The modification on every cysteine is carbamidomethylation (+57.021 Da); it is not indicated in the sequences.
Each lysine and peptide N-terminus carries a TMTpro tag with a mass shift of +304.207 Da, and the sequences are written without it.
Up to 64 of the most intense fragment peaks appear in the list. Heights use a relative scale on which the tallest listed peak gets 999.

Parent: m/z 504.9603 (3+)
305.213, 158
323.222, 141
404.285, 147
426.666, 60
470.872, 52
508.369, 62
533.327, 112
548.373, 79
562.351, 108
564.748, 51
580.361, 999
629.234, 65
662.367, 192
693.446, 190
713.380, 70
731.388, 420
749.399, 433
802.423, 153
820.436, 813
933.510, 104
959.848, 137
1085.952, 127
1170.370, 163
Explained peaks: 580.361: y(2) +EK | 693.446: y(3) +I | 404.285: b(1) +V | 533.327: b(2) +E | 662.367: b(3) +E | 749.399: b(4) +S | 820.436: b(5) +A | 562.351: y(2)-H2O | 731.388: b(4)-H2O | 802.423: b(5)-H2O | 305.213: tag ion
Peptide candidates:
1) VEESAIEK [0.90]
Elemental formula: C54[13C]14H115N11[15N]4O22 | Theoretical neutral mass: 1511.8692 Da | Mass error: -6.7 ppm | Matched intensity: 77% | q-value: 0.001 | Taxon: Homo sapiens | Neutral mass: 1511.859 Da | Order taken from the database: E7-K8

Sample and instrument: Source species: Homo sapiens. Recorded for this sample: run type: fraction series; extract: whole proteome (no phospho-enrichment); tmt channels: vehicle (DMSO) or ALK inhibitor (AL1), monoculture or coculture with fibroblasts, 4 replicates each; fraction: 08. Protease: trypsin. The peptides were measured on Q Exactive.